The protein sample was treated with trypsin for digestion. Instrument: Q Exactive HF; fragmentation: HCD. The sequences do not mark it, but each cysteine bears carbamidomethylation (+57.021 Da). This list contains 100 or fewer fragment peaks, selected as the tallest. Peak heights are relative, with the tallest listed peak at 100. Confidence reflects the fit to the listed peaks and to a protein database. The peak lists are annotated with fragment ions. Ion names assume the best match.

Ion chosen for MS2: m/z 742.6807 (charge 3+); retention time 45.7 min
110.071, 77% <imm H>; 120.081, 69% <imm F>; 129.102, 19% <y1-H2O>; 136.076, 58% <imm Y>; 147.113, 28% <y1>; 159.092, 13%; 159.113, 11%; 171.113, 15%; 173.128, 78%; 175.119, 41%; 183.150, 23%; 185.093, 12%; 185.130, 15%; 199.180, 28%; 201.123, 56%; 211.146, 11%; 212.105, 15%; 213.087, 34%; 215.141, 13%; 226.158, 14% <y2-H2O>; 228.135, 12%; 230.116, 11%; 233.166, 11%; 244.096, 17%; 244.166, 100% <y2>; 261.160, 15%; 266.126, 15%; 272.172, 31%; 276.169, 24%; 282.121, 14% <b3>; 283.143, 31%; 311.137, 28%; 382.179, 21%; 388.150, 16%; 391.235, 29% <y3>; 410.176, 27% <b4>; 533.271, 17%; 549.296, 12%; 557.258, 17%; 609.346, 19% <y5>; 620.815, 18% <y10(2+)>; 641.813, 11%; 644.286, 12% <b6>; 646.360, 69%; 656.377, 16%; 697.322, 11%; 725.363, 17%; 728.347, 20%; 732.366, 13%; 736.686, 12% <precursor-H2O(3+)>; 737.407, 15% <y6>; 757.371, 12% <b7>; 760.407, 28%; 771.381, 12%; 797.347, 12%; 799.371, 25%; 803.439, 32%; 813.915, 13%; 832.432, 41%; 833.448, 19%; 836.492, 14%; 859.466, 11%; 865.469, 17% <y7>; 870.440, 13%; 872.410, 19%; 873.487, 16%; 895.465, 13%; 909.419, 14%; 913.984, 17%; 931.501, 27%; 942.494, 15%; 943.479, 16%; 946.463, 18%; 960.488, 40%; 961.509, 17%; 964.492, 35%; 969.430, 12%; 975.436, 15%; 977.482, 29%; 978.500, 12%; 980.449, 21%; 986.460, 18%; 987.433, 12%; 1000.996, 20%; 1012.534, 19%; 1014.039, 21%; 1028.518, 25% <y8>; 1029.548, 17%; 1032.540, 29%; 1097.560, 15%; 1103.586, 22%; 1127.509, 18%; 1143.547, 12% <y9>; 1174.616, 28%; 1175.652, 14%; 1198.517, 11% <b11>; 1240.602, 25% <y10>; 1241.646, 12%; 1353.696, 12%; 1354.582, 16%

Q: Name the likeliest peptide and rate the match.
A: GSHQFSLDNPDYQQAFFPK, probability 99%